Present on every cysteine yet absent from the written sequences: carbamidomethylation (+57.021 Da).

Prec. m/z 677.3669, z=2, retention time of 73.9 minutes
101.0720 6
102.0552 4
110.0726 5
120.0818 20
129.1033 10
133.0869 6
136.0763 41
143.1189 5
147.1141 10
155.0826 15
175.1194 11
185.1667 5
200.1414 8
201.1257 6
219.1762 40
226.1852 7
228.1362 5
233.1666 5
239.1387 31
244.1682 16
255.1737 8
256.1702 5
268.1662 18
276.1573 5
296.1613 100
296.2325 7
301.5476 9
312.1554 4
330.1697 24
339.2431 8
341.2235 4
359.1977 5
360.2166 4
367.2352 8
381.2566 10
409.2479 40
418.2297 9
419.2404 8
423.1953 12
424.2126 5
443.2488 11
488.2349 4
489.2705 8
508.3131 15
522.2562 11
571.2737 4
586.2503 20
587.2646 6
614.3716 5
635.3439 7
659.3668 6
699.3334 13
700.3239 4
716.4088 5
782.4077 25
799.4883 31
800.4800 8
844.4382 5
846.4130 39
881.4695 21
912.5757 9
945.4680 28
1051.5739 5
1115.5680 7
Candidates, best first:
  [+27.9949]-LPGLVFLYM[+15.9949]EK, 0.90
Modified residues: formylation on the N-terminus and oxidation on M9
Molecular formula: C65H100N12O17S
Bonds covered: 9 of 10
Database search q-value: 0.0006
Neutral mass: 1352.719 Da
Residues whose order the peaks leave open: L1-P2
Explained peaks: imm. E 102.0552, imm. F 120.0818, y1-H2O 129.1033, imm. Y 136.0763, y1 147.1141, internal-PG 155.0826, b2 239.1387, a3 268.1662, y2 276.1573, b3 296.1613, internal-PGLV 367.2352, b4 409.2479, y3 423.1953, b5 508.3131, y4-CH4SO 522.2562, y4 586.2503, y5-CH4SO 635.3439, y5 699.3334, y6-CH4SO 782.4077, y6 846.4130, y7 945.4680, y9 1115.5680

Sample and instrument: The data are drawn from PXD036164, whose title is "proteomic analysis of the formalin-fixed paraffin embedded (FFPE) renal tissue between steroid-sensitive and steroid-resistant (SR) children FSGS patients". The sample is from Homo sapiens. Experimental condition: material: kidney biopsy, formalin-fixed paraffin-embedded; clinical group: focal segmental glomerulosclerosis (children). Cleavage enzyme: trypsin. Instrument: Q Exactive HF (fragmentation by HCD).